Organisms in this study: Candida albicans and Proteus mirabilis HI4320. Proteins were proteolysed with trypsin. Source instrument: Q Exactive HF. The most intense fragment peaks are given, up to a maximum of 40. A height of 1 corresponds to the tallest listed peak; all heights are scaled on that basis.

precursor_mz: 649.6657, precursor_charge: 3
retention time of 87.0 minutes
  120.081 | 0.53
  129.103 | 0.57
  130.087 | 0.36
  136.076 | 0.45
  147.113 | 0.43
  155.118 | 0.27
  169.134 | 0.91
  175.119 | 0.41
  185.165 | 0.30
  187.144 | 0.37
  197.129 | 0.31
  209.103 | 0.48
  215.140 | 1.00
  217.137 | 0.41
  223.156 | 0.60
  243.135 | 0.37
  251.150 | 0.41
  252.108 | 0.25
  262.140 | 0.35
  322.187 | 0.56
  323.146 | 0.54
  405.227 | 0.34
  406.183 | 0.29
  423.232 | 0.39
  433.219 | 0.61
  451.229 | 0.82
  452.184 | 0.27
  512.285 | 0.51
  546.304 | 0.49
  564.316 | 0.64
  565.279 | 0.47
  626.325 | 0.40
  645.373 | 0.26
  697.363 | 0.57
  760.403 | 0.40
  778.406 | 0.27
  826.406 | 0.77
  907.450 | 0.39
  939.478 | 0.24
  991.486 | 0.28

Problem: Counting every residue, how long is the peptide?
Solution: 17 residues long.

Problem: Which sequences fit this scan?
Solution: ELAHIVDETLEANHIDK
How sure: 0.99

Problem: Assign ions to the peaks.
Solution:
ion	m/z
y1-18	129.10
y1-17	130.09
y1	147.11
int. AH	209.10
a2	215.14
int. HI-28	223.16
b2	243.14
int. HI	251.15
int. NH	252.11
y2	262.14
int. LAH	322.19
int. ANH	323.15
a4	423.23
b4-18	433.22
b4	451.23
y4	512.29
b5-18	546.30
b5	564.32
y5	626.33
b6-18	645.37
y6	697.36
b7-18	760.40
b7	778.41
y7	826.41
b8	907.45
y8	939.48

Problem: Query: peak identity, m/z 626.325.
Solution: The identity of the m/z 626.325 peak is y5: the last 5 residues (NHIDK), charge 1+.

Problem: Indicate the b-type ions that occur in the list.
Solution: b2, b4, b5, b7 and b8.

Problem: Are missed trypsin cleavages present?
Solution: There are none.

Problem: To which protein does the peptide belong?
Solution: Beta-ketoacyl-[acyl-carrier-protein] synthase III (fabH, B4ETC7, Proteus mirabilis), residues 219 to 235.